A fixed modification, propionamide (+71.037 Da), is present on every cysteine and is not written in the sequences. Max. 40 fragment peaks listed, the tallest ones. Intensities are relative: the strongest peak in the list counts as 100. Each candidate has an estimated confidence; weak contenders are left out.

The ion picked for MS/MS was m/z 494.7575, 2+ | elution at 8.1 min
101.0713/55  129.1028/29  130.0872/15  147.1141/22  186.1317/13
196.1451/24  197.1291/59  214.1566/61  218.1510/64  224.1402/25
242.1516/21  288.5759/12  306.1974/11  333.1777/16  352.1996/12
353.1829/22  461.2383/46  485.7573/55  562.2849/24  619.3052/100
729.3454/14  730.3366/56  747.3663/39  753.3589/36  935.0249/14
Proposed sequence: QLQGTGADAK [99%]
Modified residues: none
Monoisotopic mass: 987.4985 Da
Mass error: +1.9 ppm
Share of listed intensity explained: 83%
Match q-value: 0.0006
Observed mass: 987.500 Da
Termini: one end was not made by the enzyme
Order not shown by the fragments: Q1-L2, G6-A7
What each peak is:
- 101.0713: a(1)
- 129.1028: y(1)-18
- 130.0872: y(1)-17
- 147.1141: y(1)
- 214.1566: a(2)
- 218.1510: y(2)
- 224.1402: b(2)-18
- 242.1516: b(2)
- 333.1777: y(3)
- 352.1996: b(3)-18
- 353.1829: b(3)-17
- 461.2383: y(5)
- 485.7573: p-18^2+
- 562.2849: y(6)
- 619.3052: y(7)
- 730.3366: y(8)-17
- 747.3663: y(8)
- 753.3589: b(8)-18

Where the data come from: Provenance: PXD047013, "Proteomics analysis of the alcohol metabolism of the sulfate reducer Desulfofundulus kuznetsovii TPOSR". The biological source of the sample is Desulfofundulus sp. TPOSR. Sample details: strain: TPOSR (DSM 110707); genome: GCF_011393055.1; material: cells; treatment: lactate (20 mM) as electron donor; time: mid-exponential phase. Protein cleavage by trypsin. Recorded with HCD fragmentation (instrument: Orbitrap Exploris 480).